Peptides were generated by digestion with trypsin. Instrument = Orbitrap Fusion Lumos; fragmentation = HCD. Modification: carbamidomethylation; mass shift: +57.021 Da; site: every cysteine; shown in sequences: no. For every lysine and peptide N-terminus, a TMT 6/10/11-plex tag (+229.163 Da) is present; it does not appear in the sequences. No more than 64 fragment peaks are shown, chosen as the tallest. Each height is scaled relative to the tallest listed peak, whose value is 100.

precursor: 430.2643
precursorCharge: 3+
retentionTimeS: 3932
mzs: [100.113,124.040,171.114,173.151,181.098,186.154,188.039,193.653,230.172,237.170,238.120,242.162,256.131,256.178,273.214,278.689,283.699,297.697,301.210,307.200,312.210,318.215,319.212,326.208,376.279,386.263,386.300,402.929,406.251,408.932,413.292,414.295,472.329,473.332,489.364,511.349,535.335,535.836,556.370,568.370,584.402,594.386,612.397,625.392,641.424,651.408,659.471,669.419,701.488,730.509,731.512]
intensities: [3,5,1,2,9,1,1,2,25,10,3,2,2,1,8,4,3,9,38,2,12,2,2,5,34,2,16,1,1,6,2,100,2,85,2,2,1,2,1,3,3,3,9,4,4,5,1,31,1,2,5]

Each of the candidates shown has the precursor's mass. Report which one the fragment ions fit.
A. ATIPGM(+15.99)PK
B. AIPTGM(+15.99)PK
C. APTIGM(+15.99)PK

AIPTGM(+15.99)PK, candidate B. Matched ions (b and y): 6 for A, 8 for B and 6 for C.

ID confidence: 0.99
Peak assignments:
cleaved tag: 230.172
y2^2: 237.170
internal-PTG-18: 238.120
internal-PTG: 256.131
a1: 273.214
b1: 301.210
y1: 376.279
a2: 386.300
prec-64^3: 408.932
b2: 414.295
y2: 473.332
b3: 511.349
y3-64: 556.370
a4: 584.402
b4-18: 594.386
b4: 612.397
a5: 641.424
b5-18: 651.408
b5: 669.419